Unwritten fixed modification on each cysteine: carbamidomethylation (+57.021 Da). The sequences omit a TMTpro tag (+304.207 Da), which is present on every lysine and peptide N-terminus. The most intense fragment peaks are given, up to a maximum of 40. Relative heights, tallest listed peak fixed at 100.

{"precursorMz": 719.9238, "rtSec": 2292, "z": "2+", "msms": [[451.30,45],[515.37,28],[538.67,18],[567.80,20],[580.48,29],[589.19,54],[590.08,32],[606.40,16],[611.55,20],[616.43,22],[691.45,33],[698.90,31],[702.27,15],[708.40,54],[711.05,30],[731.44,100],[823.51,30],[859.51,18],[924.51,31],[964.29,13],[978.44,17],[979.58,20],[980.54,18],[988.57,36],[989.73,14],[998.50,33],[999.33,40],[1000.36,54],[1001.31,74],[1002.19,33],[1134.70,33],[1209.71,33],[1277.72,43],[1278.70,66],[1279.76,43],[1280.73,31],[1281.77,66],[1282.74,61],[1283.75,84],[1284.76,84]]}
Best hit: PLTDQEK
How sure: 0.99
Modified residues: only the fixed ones
Formula: C51[13C]14H109N11[15N]4O20
Theoretical neutral mass: 1437.8324 Da
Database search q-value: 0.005
Taxon: Homo sapiens
Measured neutral mass: 1437.833 Da
Order taken from the database: P1-L2
Explained peaks:
451.30 y1
580.48 y2
708.40 y3
823.51 y4
924.51 y5
515.37 b2
616.43 b3
731.44 b4
859.51 b5
988.57 b6
711.05 p-H2O(2+)
989.73 b6 13C

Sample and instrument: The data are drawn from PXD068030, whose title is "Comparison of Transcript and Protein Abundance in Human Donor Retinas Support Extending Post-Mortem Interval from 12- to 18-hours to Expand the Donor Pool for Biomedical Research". Organism(s): Homo sapiens. The sample: material: retina (macular punch inferior to fovea); mixed in multiplex: post-mortem interval 12 h and 18 h, 7 donors; fraction: high pH fraction 27% acetonitrile. The peptides result from digestion with trypsin. Instrument and fragmentation method: Orbitrap Eclipse, CID. MS2 resolution: low (0.5 m/z tolerance).